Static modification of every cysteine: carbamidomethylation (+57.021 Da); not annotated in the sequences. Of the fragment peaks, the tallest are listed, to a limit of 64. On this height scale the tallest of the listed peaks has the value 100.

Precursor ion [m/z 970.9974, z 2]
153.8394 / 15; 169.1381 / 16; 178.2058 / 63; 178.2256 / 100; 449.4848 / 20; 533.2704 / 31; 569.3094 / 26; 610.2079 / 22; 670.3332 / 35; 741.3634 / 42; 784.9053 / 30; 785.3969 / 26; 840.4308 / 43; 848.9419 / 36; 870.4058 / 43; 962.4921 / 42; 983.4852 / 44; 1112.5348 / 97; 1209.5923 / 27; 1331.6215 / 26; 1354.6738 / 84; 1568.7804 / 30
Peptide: MLQTLK(+114.04)ELEAHSAEAR - 0.99
Formula: C81H137N25O28S | Mass error: +0.9 ppm | Residues whose order the peaks leave open: M1-L2, T4-L5, S12-R16
Matched peaks:
  533.2704 y5+
  569.3094 b5-H2O+
  670.3332 y6+
  741.3634 y7+
  784.9053 y13++
  840.4308 y14-NH3++
  848.9419 y14++
  870.4058 y8+
  962.4921 precursor-NH3++
  983.4852 y9+
  1112.5348 y10+
  1354.6738 y11+
  1568.7804 y13+

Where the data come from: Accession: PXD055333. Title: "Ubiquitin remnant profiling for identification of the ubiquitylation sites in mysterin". The sample comes from Homo sapiens. Sample conditions: strain: HEK293T; material: cells; genotype: mysterin RING finger mutant (H4014N) overexpression; extract: K-ε-GG ubiquitin remnant peptide enrichment. Protein digestion was performed with trypsin. MS2 spectra: HCD, acquired on Orbitrap Fusion Lumos.